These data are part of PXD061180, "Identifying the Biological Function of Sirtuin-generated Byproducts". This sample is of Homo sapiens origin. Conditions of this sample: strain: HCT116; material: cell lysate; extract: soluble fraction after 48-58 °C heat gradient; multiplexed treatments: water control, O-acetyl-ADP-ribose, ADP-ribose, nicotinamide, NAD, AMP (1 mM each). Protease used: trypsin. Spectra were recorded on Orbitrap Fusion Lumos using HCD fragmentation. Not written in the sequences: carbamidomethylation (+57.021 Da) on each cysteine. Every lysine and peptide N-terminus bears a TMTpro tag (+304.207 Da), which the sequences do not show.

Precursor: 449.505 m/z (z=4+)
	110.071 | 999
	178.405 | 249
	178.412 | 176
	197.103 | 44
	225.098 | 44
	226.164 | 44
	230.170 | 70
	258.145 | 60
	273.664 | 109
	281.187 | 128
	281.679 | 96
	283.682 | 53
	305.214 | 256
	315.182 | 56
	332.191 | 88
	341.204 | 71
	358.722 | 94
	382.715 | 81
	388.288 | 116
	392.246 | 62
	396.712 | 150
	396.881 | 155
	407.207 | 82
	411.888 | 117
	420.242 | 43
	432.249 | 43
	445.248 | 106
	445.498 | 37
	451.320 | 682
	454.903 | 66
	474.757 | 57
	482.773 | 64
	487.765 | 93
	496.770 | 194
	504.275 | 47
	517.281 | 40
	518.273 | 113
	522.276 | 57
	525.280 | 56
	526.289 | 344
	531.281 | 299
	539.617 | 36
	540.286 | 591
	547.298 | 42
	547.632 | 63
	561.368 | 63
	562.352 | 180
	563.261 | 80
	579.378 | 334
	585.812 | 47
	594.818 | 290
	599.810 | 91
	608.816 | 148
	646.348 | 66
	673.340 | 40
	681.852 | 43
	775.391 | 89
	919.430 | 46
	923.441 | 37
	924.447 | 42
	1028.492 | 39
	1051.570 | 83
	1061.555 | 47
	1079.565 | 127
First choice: SRDEVTSHQK (99%)
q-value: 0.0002
Measured neutral mass: 1793.991 Da
Order not shown by the fragments: R2-D3, V5-T6
Fragment assignments: 451.320: y1 +K, 226.164: y1^2, 579.378: y2 +Q, 358.722: y3^2 +H, 392.246: b1 +S, 332.191: b3^2 +RD, 396.712: b4^2 +E, 496.770: b6^2 +VT, 1079.565: b7 +S, 540.286: b7^2, 608.816: b8^2 +H, 561.368: y2-H2O, 562.352: y2-NH3, 281.679: y2-NH3^2, 646.348: b3-NH3, 775.391: b4-NH3, 487.765: b6-H2O^2, 1061.555: b7-H2O, 531.281: b7-H2O^2, 599.810: b8-H2O^2, 1051.570: a7, 445.248: precursor-NH3^4, 197.103: internal SH-CO, 225.098: internal SH, 110.071: imm. H, 305.214: tag ion, 445.498: precursor-NH3^4 iso1